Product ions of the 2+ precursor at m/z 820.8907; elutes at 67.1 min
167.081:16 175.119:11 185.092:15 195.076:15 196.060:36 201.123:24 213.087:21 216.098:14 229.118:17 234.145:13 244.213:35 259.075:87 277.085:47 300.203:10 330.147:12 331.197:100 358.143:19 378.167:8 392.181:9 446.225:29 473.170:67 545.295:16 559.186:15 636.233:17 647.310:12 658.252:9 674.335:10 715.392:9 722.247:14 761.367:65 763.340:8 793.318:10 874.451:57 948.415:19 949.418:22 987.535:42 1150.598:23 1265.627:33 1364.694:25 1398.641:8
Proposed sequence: EM[+15.9949]VDYLISEVDPSK [near certain, 99%]
Calculated monoisotopic mass: 1639.7651 Da; Error: +1.1 ppm; Intensity explained: 74%; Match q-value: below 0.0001; Source protein: (2r)-phospho-3-sulfolactate synthase, putative (EHI_026480, C4M5W1); Location: 191-204; Species: Entamoeba histolytica; Order not shown by the fragments: E1-M2, S13-K14
Fragment ions: 167.081 PS-H2O internal | 185.092 PS internal | 201.123 IS internal | 213.087 b2-CH4SO | 229.118 EV internal | 234.145 y2 | 259.075 b2-H2O | 277.085 b2 | 331.197 y3 | 358.143 b3-H2O | 378.167 VDY internal | 392.181 DYL internal | 446.225 y4 | 473.170 b4-H2O | 545.295 y5 | 636.233 b5-H2O | 674.335 y6 | 761.367 y7 | 874.451 y8 | 987.535 y9 | 1150.598 y10 | 1265.627 y11 | 1364.694 y12

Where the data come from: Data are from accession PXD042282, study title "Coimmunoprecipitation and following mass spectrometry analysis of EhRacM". The sample was obtained from Entamoeba histolytica HM-1:IMSS. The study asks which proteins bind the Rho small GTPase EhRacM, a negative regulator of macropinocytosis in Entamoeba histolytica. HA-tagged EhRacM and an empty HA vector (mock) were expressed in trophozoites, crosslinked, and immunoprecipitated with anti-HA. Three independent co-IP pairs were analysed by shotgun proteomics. Sample details: strain: HM-1:IMSS; material: trophozoites; genotype: empty vector (pEhEx-HA mock); treatment: DSP crosslinking; medium: BIS medium; extract: anti-HA co-immunoprecipitation eluate. Digestion enzyme: trypsin. Spectrometer: Orbitrap Fusion Lumos.